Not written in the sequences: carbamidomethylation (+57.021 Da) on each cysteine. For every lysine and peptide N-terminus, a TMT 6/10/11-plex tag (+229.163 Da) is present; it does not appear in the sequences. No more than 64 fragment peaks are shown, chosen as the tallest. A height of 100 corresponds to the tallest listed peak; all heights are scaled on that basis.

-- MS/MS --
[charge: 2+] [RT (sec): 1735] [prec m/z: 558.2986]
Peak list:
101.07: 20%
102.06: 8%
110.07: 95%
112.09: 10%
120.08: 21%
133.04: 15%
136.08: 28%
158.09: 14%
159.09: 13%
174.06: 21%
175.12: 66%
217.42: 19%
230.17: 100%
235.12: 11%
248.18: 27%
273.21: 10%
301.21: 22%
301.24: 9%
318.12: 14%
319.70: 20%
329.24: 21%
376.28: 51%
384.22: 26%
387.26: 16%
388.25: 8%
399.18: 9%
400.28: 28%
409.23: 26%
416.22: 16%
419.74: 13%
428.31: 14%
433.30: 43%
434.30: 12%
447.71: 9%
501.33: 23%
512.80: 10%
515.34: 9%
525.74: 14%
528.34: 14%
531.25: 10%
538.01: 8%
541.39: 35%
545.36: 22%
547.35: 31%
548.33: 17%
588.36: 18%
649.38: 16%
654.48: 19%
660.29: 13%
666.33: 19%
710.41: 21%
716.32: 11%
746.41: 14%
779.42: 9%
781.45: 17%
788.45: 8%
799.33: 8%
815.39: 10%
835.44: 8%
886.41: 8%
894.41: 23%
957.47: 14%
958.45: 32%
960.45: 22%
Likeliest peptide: AVFYACR
Posterior probability: 99%
Mods: only the fixed ones
Calculated mass: 1114.5796 Da
Mass error: +2.7 ppm
Intensity explained: 32%
From protein: Sterol regulatory element-binding protein 2 (Srebf2, Q3T1I5)
Precursor neutral mass: 1114.583 Da
Labelled peaks: 112.09 -> R-NH3 immonium | 120.08 -> F immonium | 133.04 -> C(cam) immonium | 136.08 -> Y immonium | 158.09 -> y1-NH3 | 175.12 -> y1 | 230.17 -> tag ion | 273.21 -> a1 | 301.21 -> b1 | 318.12 -> y2-NH3 | 400.28 -> b2 | 547.35 -> b3 | 710.41 -> b4 | 716.32 -> y5 | 781.45 -> b5 | 815.39 -> y6

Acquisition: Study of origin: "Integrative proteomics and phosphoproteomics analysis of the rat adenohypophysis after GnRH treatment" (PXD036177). The sample is from Rattus norvegicus. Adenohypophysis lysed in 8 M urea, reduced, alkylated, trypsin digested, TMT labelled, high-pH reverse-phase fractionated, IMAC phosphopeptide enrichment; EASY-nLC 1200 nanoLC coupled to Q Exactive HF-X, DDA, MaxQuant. Recorded for this sample: material: adenohypophysis; multiplexed conditions: negative control and GnRH (gonadorelin) treated. Peptides were produced with trypsin as the protease. These are HCD spectra.